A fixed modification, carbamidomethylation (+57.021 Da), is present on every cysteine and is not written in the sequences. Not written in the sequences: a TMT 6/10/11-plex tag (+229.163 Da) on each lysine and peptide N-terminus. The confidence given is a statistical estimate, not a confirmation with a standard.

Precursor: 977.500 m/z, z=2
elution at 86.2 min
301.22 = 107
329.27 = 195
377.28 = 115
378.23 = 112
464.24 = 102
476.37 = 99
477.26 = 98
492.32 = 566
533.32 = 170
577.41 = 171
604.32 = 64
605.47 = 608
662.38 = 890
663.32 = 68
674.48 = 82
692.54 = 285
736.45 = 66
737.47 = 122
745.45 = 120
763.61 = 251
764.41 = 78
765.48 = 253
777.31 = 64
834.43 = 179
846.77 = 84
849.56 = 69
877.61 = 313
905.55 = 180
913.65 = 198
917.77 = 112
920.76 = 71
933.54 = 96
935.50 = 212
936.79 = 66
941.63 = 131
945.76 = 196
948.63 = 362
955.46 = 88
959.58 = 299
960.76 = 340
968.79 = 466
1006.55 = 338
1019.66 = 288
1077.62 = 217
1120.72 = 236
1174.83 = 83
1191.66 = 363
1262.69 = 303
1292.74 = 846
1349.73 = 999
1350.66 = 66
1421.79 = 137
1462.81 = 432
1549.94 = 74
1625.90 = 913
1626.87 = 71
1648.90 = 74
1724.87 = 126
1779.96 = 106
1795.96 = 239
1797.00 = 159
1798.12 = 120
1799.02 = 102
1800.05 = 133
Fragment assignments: 301.22 [a1+]; 329.27 [b1+]; 492.32 [b2+]; 533.32 [y4+]; 577.41 [a3+]; 605.47 [b3+]; 662.38 [y5+]; 663.32 [y5+ 13C]; 674.48 [b4-H2O+]; 692.54 [b4+]; 745.45 [b5-H2O+]; 763.61 [b5+]; 777.31 [y6+]; 834.43 [y7+]; 849.56 [a6+]; 877.61 [b6+]; 920.76 [a7+]; 935.50 [y8+]; 948.63 [b7+]; 968.79 [precursor-H2O++]; 1006.55 [y9+]; 1019.66 [b8+]; 1077.62 [y10+]; 1120.72 [b9+]; 1191.66 [y11+]; 1262.69 [y12+]; 1292.74 [b11+]; 1349.73 [y13+]; 1350.66 [y13+ 13C]; 1421.79 [b12+]; 1462.81 [y14+]; 1549.94 [b13+]; 1625.90 [y15+]; 1626.87 [y15+ 13C]; 1648.90 [b14+]; 1779.96 [b15+]
Sequence: VYISANAATGDEQVMR
How sure: 0.99
Other contenders: n/a
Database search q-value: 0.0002
Measured neutral mass: 1952.985 Da

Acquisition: Sample species: Homo sapiens. Sample conditions: run type: fraction series; strain: Jurkat; material: cells; health: T-cell acute lymphoblastic leukemia cell line; time: 4 hours; tmt channels: vehicle (DMSO) x3, ALV1 1 µM, ALV2 1 µM; fraction: 18. Proteins were proteolysed with trypsin. Setup: Orbitrap Fusion Lumos, CID. Fragment tolerance: 0.5 m/z.